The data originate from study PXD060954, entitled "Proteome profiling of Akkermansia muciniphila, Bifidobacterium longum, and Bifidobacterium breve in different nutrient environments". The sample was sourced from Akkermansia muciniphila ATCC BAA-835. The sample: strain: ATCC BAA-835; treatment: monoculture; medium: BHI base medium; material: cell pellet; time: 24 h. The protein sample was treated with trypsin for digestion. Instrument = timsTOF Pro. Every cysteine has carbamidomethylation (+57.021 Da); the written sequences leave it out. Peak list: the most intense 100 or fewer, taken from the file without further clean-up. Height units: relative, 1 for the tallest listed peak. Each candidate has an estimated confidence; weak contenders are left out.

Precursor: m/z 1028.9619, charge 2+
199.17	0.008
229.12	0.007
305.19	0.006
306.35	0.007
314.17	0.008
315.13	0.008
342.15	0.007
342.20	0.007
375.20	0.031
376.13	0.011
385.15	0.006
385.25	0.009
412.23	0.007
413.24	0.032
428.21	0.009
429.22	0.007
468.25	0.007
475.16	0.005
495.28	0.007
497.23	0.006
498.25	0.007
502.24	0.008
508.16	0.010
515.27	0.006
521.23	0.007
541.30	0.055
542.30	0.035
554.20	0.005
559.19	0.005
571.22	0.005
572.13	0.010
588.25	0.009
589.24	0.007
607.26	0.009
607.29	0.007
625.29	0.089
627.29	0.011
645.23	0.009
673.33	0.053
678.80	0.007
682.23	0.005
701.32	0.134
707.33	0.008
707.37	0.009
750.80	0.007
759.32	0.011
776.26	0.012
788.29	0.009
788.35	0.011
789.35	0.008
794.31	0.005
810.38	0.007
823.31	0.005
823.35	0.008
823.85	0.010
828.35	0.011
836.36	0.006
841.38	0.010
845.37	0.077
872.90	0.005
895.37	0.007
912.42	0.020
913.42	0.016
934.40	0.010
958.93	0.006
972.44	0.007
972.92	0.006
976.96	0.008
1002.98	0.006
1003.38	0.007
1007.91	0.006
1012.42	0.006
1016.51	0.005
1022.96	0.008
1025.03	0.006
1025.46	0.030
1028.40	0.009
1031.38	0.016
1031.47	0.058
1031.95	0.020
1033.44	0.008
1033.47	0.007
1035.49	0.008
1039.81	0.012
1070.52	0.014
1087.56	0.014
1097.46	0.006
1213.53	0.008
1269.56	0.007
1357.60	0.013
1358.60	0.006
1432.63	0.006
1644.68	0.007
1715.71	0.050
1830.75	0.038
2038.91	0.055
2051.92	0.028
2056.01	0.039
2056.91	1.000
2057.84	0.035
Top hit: IIDAQCPNGGWGYSYNNK (confident, 99%)
Modifications: only the fixed ones
Precursor mass error: -0.8 ppm
Explained intensity: 71%
Bond coverage: 12 of 17
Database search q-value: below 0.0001
Stretches of unproven order: P7-N8, S14-Y15, N16-K18
Annotated peaks: 315.13 (DAQ internal), 342.20 (b3), 375.20 (y3), 413.24 (b4), 428.21 (IDAQ internal), 475.16 (DAQC internal), 521.23 (y4-NH3), 541.30 (b5), 542.30 (b5 isotope), 607.29 (y5-H2O), 625.29 (y5), 673.33 (a6), 678.80 (y12^2+), 701.32 (b6), 788.35 (y6), 789.35 (y6 isotope), 828.35 (y7-NH3), 845.37 (y7), 912.42 (b8), 913.42 (b8 isotope), 972.44 (y17^2+), 1031.47 (y8), 1269.56 (b12), 1432.63 (b13), 1644.68 (y14), 1715.71 (y15), 1830.75 (y16), 2056.91 (p)